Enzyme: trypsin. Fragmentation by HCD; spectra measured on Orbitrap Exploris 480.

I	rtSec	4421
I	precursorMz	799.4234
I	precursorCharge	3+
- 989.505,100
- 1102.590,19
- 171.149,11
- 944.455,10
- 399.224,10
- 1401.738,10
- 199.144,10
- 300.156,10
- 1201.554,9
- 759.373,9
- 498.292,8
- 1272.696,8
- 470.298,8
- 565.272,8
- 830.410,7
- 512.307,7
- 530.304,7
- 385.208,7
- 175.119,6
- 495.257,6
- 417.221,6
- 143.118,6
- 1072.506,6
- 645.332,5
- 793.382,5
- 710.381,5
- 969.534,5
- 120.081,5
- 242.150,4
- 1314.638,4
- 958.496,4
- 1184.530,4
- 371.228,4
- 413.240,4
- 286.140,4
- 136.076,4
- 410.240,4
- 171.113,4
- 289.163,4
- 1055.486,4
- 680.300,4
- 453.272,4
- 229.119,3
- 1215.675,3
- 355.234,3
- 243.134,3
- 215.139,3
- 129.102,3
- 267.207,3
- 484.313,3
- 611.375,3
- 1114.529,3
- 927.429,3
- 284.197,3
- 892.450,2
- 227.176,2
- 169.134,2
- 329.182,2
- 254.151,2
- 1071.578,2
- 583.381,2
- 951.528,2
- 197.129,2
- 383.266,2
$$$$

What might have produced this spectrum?
GLGTVGSGVIQILEQNANDIQNR
Confidence in the match: 0.99
Close rivals: none

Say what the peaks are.
143.118 [a2+], 171.113 [b2+], 175.119 [y1+], 289.163 [y2+], 329.182 [b4+], 355.234 [internal-IQI], 371.228 [internal-LGTV], 410.240 [b5-H2O+], 417.221 [y3+], 530.304 [y4+], 645.332 [y5+], 710.381 [b9-H2O+], 759.373 [y6+], 830.410 [y7+], 927.429 [y8-NH3+], 944.455 [y8+], 951.528 [b11-H2O+], 969.534 [b11+], 1055.486 [y9-NH3+], 1072.506 [y9+], 1184.530 [y10-NH3+], 1201.554 [y10+], 1314.638 [y11+]

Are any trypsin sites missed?
No site was missed.

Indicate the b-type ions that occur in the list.
b2, b4 and b11.

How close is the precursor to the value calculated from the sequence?
The computed m/z is 799.4225; the error is therefore +1.2 ppm.

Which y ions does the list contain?
y1, y2, y3, y4, y5, y6, y7, y8, y9, y10 and y11.